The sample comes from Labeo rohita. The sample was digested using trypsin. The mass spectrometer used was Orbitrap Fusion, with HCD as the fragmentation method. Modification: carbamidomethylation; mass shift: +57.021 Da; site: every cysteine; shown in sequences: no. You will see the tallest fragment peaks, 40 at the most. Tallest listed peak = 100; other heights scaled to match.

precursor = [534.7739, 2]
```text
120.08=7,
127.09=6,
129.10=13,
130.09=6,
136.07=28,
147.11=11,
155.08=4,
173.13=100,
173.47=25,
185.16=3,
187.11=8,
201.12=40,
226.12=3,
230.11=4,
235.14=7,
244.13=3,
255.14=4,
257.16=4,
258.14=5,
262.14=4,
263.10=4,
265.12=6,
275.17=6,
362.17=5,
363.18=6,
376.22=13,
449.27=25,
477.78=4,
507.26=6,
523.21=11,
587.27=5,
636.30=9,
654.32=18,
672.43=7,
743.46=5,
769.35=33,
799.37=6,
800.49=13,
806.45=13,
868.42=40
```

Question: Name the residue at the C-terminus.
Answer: Lysine (K).

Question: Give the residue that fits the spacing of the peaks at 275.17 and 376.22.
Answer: Taking the difference yields 101.05, in agreement with threonine (T), residue mass 101.05.

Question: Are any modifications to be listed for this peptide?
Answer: No, none.

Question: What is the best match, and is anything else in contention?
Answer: SLVDFMTQK [99%]

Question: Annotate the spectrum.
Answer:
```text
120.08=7 imm F,
127.09=6 ?,
129.10=13 y1-H2O,
130.09=6 y1-NH3,
136.07=28 ?,
147.11=11 y1,
155.08=4 ?,
173.13=100 a2,
173.47=25 ?,
185.16=3 ?,
187.11=8 ?,
201.12=40 b2,
226.12=3 ?,
230.11=4 internal-TQ,
235.14=7 ?,
244.13=3 ?,
255.14=4 ?,
257.16=4 y2-H2O,
258.14=5 y2-NH3,
262.14=4 ?,
263.10=4 internal-DF,
265.12=6 ?,
275.17=6 y2,
362.17=5 internal-VDF,
363.18=6 ?,
376.22=13 y3,
449.27=25 ?,
477.78=4 ?,
507.26=6 y4,
523.21=11 ?,
587.27=5 ?,
636.30=9 ?,
654.32=18 y5,
672.43=7 ?,
743.46=5 ?,
769.35=33 y6,
799.37=6 ?,
800.49=13 ?,
806.45=13 ?,
868.42=40 y7
```
Probable co-eluting peptide: DDDKLLTYLCTDK, 3+, precursor 533.92. Ions: y2 = 262.14; y3 = 363.18; y4 = 523.21; b5 = 587.27; y5 = 636.30; y6 = 799.37